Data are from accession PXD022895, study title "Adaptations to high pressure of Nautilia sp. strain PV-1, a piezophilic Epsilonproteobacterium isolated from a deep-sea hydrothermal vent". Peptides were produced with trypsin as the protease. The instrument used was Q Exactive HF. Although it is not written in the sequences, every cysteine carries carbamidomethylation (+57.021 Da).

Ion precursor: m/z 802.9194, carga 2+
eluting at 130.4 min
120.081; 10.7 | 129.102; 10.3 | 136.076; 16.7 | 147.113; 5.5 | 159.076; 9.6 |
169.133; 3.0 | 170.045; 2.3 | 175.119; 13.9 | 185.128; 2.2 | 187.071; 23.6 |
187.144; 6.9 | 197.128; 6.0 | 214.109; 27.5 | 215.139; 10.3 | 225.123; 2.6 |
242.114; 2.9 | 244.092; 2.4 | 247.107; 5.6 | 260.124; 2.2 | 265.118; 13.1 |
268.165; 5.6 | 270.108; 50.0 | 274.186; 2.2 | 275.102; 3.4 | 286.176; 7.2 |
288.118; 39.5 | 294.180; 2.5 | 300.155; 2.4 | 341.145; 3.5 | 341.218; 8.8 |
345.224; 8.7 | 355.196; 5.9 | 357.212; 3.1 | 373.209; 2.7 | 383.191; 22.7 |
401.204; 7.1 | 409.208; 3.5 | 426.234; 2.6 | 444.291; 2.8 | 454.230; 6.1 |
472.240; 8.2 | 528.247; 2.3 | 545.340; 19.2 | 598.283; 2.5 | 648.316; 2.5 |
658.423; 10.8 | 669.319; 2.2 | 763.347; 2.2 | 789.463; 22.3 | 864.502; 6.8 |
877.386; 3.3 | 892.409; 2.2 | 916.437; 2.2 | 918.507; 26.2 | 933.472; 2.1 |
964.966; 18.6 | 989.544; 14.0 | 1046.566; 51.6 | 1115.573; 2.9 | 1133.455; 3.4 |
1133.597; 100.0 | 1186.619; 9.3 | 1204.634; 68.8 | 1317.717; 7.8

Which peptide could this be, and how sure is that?
DATLASGAEMITVAVR (prob. 99%)

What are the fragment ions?
y11 1133.597
y12 1204.634
y10 1046.566
b3-H2O 270.108
b3 288.118
y8 918.507
b2 187.071
b4-H2O 383.191
y7 789.463
y5 545.340
y9 989.544
y1 175.119
y6 658.423
internal TL 215.139
a2 159.076
y12-H2O 1186.619
y3 345.224
b5 472.240
y13 1317.717
internal ATL 286.176
b4 401.204
internal TL-CO 187.144
b5-H2O 454.230
internal TL-H2O 197.128
internal ATL-H2O 268.165
internal ATLA 357.212
y4 444.291
a4 373.209
b7-H2O 598.283
y2 274.186
internal LA 185.128
a3 260.124
b8-H2O 669.319

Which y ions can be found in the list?
y1, y2, y3, y4, y5, y6, y7, y8, y9, y10, y11, y12 and y13.